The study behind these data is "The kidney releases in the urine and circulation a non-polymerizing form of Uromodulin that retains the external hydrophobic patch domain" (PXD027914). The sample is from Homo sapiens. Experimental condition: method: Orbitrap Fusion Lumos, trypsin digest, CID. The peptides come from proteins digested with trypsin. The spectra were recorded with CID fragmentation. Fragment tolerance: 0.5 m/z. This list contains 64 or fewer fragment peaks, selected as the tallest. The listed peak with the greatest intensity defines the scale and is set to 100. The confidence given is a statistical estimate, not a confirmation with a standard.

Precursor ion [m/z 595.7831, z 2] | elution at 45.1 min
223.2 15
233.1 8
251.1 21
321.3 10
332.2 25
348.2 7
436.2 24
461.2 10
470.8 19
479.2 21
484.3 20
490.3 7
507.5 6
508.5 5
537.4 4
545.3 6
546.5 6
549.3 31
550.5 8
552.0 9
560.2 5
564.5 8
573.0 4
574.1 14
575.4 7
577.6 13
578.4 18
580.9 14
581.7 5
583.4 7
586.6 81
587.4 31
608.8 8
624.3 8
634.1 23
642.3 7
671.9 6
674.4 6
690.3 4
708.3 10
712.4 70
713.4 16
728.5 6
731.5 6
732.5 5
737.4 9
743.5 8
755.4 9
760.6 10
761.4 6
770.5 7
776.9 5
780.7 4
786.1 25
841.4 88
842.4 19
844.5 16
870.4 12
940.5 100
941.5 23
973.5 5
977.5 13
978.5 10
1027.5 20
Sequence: YSVEYLDSSK
P(correct): 0.99
Elemental formula: C53H79N11O20
Theoretical neutral mass: 1189.5503 Da
Precursor mass error: +1.1 ppm
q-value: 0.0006
Stretches of unproven order: S8-K10
Labelled peaks: 321.3 y3 | 436.2 y4 | 549.3 y5 | 712.4 y6 | 841.4 y7 | 940.5 y8 | 470.8 y8 2+ | 1027.5 y9 | 251.1 b2 | 479.2 b4 | 642.3 b5 | 755.4 b6 | 870.4 b7 | 233.1 b2-H2O | 332.2 b3-H2O | 461.2 b4-H2O | 624.3 b5-H2O | 737.4 b6-H2O | 223.2 a2 | 586.6 prec-H2O 2+ | 550.5 y5 iso1 | 713.4 y6 iso1 | 842.4 y7 iso1 | 941.5 y8 iso1